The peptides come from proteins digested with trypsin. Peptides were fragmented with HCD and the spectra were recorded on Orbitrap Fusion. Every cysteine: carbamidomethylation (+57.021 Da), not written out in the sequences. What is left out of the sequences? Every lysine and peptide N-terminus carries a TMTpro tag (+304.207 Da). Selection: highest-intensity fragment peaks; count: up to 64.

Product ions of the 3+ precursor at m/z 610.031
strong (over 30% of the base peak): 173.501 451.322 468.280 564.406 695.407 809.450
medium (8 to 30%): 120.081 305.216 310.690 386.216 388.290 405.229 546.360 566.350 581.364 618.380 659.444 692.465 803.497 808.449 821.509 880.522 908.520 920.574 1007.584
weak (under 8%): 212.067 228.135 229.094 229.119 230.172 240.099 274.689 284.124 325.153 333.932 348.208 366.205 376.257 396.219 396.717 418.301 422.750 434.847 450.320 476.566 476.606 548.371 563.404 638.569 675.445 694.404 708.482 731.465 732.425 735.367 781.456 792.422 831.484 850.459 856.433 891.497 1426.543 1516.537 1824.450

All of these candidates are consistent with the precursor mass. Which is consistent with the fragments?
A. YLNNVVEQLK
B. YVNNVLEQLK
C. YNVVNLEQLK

A (YLNNVVEQLK). Matched b and y ions by option: 11 for A, 6 for B and 6 for C.

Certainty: very strong
Interpreted peaks:
y_1 451.322
b_4 809.450
b_3 695.407
y_2 564.406
b_1 468.280
b_5 908.520
b_2 581.364
y_4 821.509
y_5 920.574
cleaved tag 305.216
y_4-H2O 803.497
y_3 692.465
a_5 880.522
b_6 1007.584
internal VE 229.119
b_4-NH3 792.422
a_4 781.456
y_3-NH3 675.445
b_5-NH3 891.497
internal NN 229.094
internal LN 228.135